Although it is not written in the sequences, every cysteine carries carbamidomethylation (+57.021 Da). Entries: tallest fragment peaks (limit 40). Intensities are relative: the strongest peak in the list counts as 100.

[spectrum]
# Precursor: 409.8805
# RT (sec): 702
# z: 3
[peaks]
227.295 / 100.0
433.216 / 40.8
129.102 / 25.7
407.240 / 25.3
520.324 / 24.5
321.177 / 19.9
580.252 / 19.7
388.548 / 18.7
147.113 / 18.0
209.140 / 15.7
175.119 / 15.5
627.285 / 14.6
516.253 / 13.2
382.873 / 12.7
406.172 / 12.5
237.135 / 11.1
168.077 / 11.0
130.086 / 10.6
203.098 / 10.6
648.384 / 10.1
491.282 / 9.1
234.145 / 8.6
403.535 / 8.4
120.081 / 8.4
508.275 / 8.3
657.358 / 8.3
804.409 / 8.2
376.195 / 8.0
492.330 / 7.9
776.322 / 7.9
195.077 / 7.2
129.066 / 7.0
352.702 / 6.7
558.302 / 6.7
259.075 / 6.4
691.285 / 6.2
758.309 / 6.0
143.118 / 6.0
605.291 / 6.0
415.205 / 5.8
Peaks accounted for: y1+ = 175.119; y3+ = 376.195; y4+ = 433.216; y5+ = 580.252; b2+ = 237.135; b4+ = 407.240; b5+ = 520.324; b6+ = 648.384; y4-H2O+ = 415.205; y5-CH4SO+ = 516.253; y6-NH3+ = 691.285; a2+ = 209.140; a5+ = 492.330; precursor-CH4SO+++ = 388.548
Shortlist:
1. HVIGLQM(+15.99)GSNR (99%)
Elemental formula: C50H86N18O16S
Theoretical neutral mass: 1226.6190 Da
Error: +0.6 ppm
Matched intensity: 39%
Cleavages seen: 7 of 10
Protein's organism: Homo sapiens
Neutral mass: 1226.620 Da

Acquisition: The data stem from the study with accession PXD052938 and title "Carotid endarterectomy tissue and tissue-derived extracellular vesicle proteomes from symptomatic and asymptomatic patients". The analysed material came from Homo sapiens. Digested with trypsin. Mass spectrometer Orbitrap Exploris 480, fragmentation HCD.